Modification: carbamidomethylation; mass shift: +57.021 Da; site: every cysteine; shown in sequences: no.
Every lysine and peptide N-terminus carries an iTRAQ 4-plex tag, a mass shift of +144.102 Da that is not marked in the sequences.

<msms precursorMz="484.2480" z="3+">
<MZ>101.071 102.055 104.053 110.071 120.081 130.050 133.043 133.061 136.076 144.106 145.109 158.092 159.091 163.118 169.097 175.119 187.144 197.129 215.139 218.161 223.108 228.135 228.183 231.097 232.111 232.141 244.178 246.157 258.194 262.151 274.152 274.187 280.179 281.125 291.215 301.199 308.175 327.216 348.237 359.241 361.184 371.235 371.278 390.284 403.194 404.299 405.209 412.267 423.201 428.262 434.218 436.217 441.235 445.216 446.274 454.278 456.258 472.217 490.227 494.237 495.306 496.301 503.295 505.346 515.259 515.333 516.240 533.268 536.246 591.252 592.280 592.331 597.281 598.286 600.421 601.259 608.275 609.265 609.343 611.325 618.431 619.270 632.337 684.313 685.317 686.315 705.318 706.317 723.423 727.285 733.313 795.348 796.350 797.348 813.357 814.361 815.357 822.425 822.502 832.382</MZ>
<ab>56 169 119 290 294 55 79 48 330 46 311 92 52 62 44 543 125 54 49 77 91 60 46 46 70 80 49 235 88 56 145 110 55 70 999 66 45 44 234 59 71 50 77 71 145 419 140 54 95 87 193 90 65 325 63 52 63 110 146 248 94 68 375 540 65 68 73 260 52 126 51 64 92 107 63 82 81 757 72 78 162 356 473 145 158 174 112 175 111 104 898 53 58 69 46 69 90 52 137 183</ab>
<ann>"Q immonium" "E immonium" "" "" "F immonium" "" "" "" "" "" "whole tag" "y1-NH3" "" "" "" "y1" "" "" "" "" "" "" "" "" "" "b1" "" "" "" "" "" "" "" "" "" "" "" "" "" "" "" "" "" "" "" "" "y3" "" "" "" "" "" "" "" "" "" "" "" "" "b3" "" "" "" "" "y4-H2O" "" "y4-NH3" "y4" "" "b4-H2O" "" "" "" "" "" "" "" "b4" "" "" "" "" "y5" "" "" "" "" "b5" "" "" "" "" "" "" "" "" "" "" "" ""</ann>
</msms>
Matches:
- SFDDPIVQTER (confidence 99%)
Molecular formula: C60[13C]3H99N16[15N]O22; Theoretical neutral mass: 1449.7222 Da; Precursor mass error: +0.0 ppm; Explained intensity: 26%; Bond coverage: 8 of 10; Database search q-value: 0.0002; From protein: Heat shock 70 kDa protein 4L (Hspa4l, P48722); Precursor neutral mass: 1449.722 Da

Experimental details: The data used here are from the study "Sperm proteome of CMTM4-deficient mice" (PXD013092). The specimen is from Mus musculus. Sample details: material: sperm; itraq mix: Cmtm4 knockout and wild type. Digestion enzyme: trypsin. Acquired on Q Exactive.